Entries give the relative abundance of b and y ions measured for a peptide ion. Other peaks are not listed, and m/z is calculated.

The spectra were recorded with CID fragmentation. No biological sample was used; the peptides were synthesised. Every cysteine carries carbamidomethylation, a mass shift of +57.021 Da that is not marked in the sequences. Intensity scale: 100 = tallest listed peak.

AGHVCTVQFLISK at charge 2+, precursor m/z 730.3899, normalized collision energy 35
234.145 | 9 [y2]
266.125 | 22 [b3]
347.229 | 10 [y3]
365.193 | 18 [b4]
427.203 | 1 [b8^2]
460.313 | 7 [y4]
500.737 | 8 [b9^2]
525.224 | 10 [b5]
548.297 | 2 [y9^2]
557.279 | 5 [b10^2]
597.831 | 1 [y10^2]
607.381 | 10 [y5]
613.821 | 3 [b11^2]
626.271 | 6 [b6]
657.337 | 7 [b12^2]
666.361 | 100 [y11^2]
694.871 | 6 [y12^2]
735.440 | 2 [y6]
834.508 | 10 [y7]
853.398 | 10 [b8]
935.556 | 21 [y8]
1000.467 | 12 [b9]
1095.587 | 79 [y9]
1113.551 | 22 [b10]
1194.655 | 32 [y10]
1226.635 | 25 [b11]
1313.667 | 4 [b12]
1331.714 | 2 [y11]

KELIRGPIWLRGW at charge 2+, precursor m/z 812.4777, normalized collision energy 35
258.145 | 1 [b2]
371.229 | 3 [b3]
415.737 | 2 [y6^2]
418.220 | 2 [y3]
454.290 | 3 [b8^2]
484.313 | 3 [b4]
531.304 | 4 [y4]
547.329 | 5 [b9^2]
570.825 | 4 [y9^2]
603.872 | 6 [b10^2]
627.367 | 4 [y10^2]
640.414 | 20 [b5]
681.922 | 46 [b11^2]
683.909 | 100 [y11^2]
697.436 | 5 [b6]
710.433 | 30 [b12^2]
717.383 | 8 [y5]
748.430 | 9 [y12^2]
794.488 | 31 [b7]
830.467 | 2 [y6]
907.572 | 10 [b8]
927.520 | 13 [y7]
984.541 | 53 [y8]
1093.652 | 7 [b9]
1140.642 | 2 [y9]
1206.736 | 8 [b10]

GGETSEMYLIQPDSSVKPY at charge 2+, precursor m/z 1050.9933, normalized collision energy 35
407.229 | 11 [y3]
561.215 | 2 [b6]
593.329 | 3 [y5]
623.838 | 2 [y11^2]
680.361 | 20 [y6]
692.256 | 4 [b7]
705.369 | 2 [y12^2]
795.388 | 3 [y7]
835.411 | 2 [y14^2]
855.319 | 13 [b8]
878.927 | 2 [y15^2]
892.441 | 100 [y8]
911.930 | 2 [b17^2]
929.451 | 3 [y16^2]
960.456 | 28 [b18^2]
968.403 | 30 [b9]
993.972 | 5 [y17^2]
1020.500 | 68 [y9]
1022.483 | 12 [y18^2]
1081.487 | 48 [b10]
1133.584 | 25 [y10]
1209.546 | 51 [b11]
1246.668 | 19 [y11]
1306.598 | 2 [b12]
1409.731 | 8 [y12]
1421.625 | 18 [b13]
1508.657 | 2 [b14]
1540.772 | 3 [y13]
1669.814 | 2 [y14]
1694.758 | 15 [b16]
1822.853 | 21 [b17]

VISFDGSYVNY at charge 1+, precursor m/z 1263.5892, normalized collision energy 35
395.193 | 3 [y3]
447.260 | 2 [b4]
558.256 | 7 [y4]
562.287 | 9 [b5]
619.309 | 16 [b6]
645.288 | 5 [y5]
702.309 | 15 [y6]
706.341 | 14 [b7]
817.336 | 16 [y7]
869.404 | 45 [b8]
964.405 | 25 [y8]
968.472 | 100 [b9]
1051.437 | 65 [y9]
1082.515 | 78 [b10]
1164.521 | 2 [y10]

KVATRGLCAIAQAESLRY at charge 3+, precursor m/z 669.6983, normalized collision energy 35
200.631 | 2 [b4^2]
228.171 | 1 [b2]
278.682 | 2 [b5^2]
338.182 | 8 [y2]
400.255 | 2 [b4]
433.722 | 3 [y7^2]
443.750 | 6 [b8^2]
451.266 | 10 [y3]
469.241 | 6 [y8^2]
479.269 | 19 [b9^2]
525.783 | 2 [y9^2]
535.811 | 58 [b10^2]
538.298 | 33 [y4]
556.357 | 7 [b5]
561.301 | 3 [y10^2]
571.329 | 49 [b11^2]
613.378 | 5 [b6]
635.358 | 44 [b12^2]
641.316 | 5 [y11^2]
726.462 | 8 [b7]
735.398 | 21 [b14^2]
738.378 | 55 [y6]
778.914 | 8 [b15^2]
804.420 | 3 [y14^2]
835.456 | 10 [b16^2]
854.944 | 8 [y15^2]
866.437 | 42 [y7]
886.493 | 2 [b8]
890.462 | 74 [y16^2]
913.507 | 14 [b17^2]
937.474 | 54 [y8]
939.996 | 100 [y17^2]
957.530 | 7 [b9]
1050.558 | 6 [y9]
1070.614 | 11 [b10]
1121.595 | 2 [y10]
1141.651 | 6 [b11]

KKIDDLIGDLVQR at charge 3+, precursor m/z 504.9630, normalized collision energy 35
303.178 | 11 [y2]
400.735 | 33 [y7^2]
402.246 | 33 [y3]
413.755 | 78 [b7^2]
442.266 | 22 [b8^2]
457.277 | 22 [y8^2]
485.308 | 33 [b4]
515.330 | 22 [y4]
556.322 | 22 [b10^2]
605.856 | 22 [b11^2]
628.846 | 33 [y11^2]
630.357 | 33 [y5]
669.885 | 22 [b12^2]
687.378 | 100 [y6]
692.893 | 56 [y12^2]
713.419 | 33 [b6]
800.462 | 11 [y7]

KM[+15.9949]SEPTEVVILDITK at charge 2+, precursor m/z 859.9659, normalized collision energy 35
361.245 | 8 [y3]
476.271 | 12 [y4]
492.212 | 8 [b4]
509.250 | 4 [b9^2]
565.837 | 8 [y10^2]
589.356 | 15 [y5]
702.440 | 19 [y6]
786.913 | 12 [b14^2]
795.918 | 12 [y14^2]
801.508 | 19 [y7]
819.355 | 31 [b7]
900.576 | 15 [y8]
918.424 | 8 [b8]
1017.492 | 15 [b9]
1029.619 | 8 [y9]
1130.667 | 15 [y10]
1227.719 | 100 [y11]
1243.660 | 8 [b11]
1356.762 | 8 [y12]
1358.687 | 15 [b12]
1443.794 | 31 [y13]
1471.771 | 12 [b13]
1572.819 | 4 [b14]
1590.829 | 12 [y14]

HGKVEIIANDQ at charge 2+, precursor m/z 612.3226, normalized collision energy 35
195.088 | 3 [b2]
262.103 | 15 [y2]
276.150 | 1 [b5^2]
323.183 | 3 [b3]
376.146 | 11 [y3]
389.235 | 3 [b7^2]
422.251 | 3 [b4]
424.753 | 4 [b8^2]
447.183 | 28 [y4]
515.282 | 7 [y9^2]
539.288 | 100 [b10^2]
543.793 | 7 [y10^2]
551.294 | 18 [b5]
560.267 | 24 [y5]
664.378 | 35 [b6]
673.352 | 9 [y6]
777.462 | 65 [b7]
802.394 | 8 [y7]
848.499 | 36 [b8]
901.463 | 1 [y8]
962.542 | 21 [b9]
1029.557 | 4 [y9]
1077.569 | 21 [b10]
1086.579 | 8 [y10]

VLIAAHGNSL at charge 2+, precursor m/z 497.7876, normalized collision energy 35
213.160 | 40 [b2]
219.134 | 12 [y2]
326.244 | 15 [b3]
388.724 | 1 [b8^2]
390.198 | 2 [y4]
391.711 | 27 [y8^2]
397.281 | 9 [b4]
432.240 | 23 [b9^2]
448.253 | 4 [y9^2]
468.318 | 4 [b5]
527.257 | 6 [y5]
598.294 | 18 [y6]
605.377 | 5 [b6]
662.398 | 1 [b7]
669.331 | 41 [y7]
776.441 | 22 [b8]
782.416 | 100 [y8]
863.473 | 20 [b9]
895.500 | 2 [y9]

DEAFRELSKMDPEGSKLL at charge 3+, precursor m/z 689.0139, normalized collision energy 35
245.186 | 6 [y2]
316.114 | 2 [b3]
372.219 | 6 [y7^2]
373.281 | 2 [y3]
374.667 | 2 [b6^2]
429.732 | 2 [y8^2]
431.209 | 1 [b7^2]
460.313 | 1 [y4]
463.182 | 1 [b4]
495.252 | 1 [y9^2]
517.334 | 7 [y5]
538.772 | 2 [b9^2]
559.300 | 6 [y10^2]
602.816 | 4 [y11^2]
604.292 | 14 [b10^2]
619.283 | 3 [b5]
646.377 | 10 [y6]
659.358 | 8 [y12^2]
661.806 | 100 [b11^2]
710.332 | 2 [b12^2]
723.879 | 2 [y13^2]
743.430 | 39 [y7]
748.326 | 3 [b6]
774.854 | 3 [b13^2]
801.930 | 2 [y14^2]
803.364 | 4 [b14^2]
846.880 | 9 [b15^2]
858.457 | 6 [y8]
861.410 | 8 [b7]
875.464 | 4 [y15^2]
910.982 | 38 [y16^2]
948.442 | 7 [b8]
967.470 | 6 [b17^2]
975.504 | 1 [y17^2]
989.497 | 3 [y9]
1076.537 | 3 [b9]
1117.592 | 3 [y10]
1322.604 | 4 [b11]

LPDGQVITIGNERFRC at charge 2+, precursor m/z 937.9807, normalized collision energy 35
610.320 | 1 [b6]
638.319 | 2 [y4]
767.362 | 2 [y5]
775.399 | 100 [y13^2]
824.451 | 13 [b8]
832.912 | 24 [y14^2]
848.960 | 6 [b15^2]
881.405 | 3 [y6]
1393.743 | 2 [b13]

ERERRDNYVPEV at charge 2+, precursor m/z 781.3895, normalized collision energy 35
286.151 | 12 [b2]
344.182 | 29 [y3]
415.194 | 8 [b3]
421.715 | 4 [b6^2]
443.250 | 3 [y4]
560.268 | 8 [b8^2]
571.295 | 8 [b4]
574.296 | 3 [y9^2]
609.802 | 24 [b9^2]
638.818 | 3 [y10^2]
658.329 | 12 [b10^2]
716.868 | 43 [y11^2]
720.356 | 5 [y6]
722.850 | 100 [b11^2]
727.396 | 13 [b5]
842.423 | 16 [b6]
991.484 | 5 [y8]
1147.585 | 13 [y9]
1276.628 | 3 [y10]

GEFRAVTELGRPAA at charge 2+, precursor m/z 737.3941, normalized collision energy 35
258.145 | 2 [y3]
471.267 | 2 [y5]
490.241 | 2 [b4]
561.278 | 1 [b5]
570.828 | 2 [y11^2]
584.352 | 11 [y6]
608.825 | 19 [b11^2]
644.362 | 100 [y12^2]
657.352 | 2 [b12^2]
660.346 | 3 [b6]
692.870 | 14 [b13^2]
708.883 | 3 [y13^2]
713.394 | 3 [y7]
761.394 | 1 [b7]
814.442 | 6 [y8]
890.437 | 9 [b8]
913.510 | 4 [y9]
984.547 | 7 [y10]
1003.521 | 2 [b9]
1060.542 | 2 [b10]

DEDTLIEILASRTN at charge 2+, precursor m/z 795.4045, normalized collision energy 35
234.108 | 10 [y2]
245.077 | 2 [b2]
360.104 | 1 [b3]
387.727 | 4 [y7^2]
390.210 | 26 [y3]
452.248 | 1 [y8^2]
461.151 | 5 [b4]
477.242 | 39 [y4]
548.279 | 54 [y5]
565.332 | 1 [y10^2]
574.235 | 11 [b5]
615.856 | 4 [y11^2]
661.363 | 29 [y6]
673.370 | 16 [y12^2]
678.854 | 16 [b12^2]
687.320 | 34 [b6]
729.378 | 90 [b13^2]
737.891 | 6 [y13^2]
774.447 | 34 [y7]
816.362 | 13 [b7]
903.489 | 24 [y8]
929.446 | 28 [b8]
1016.573 | 16 [y9]
1042.530 | 49 [b9]
1113.567 | 54 [b10]
1129.658 | 5 [y10]
1200.599 | 38 [b11]
1230.705 | 2 [y11]
1345.732 | 3 [y12]
1356.701 | 100 [b12]
1457.748 | 14 [b13]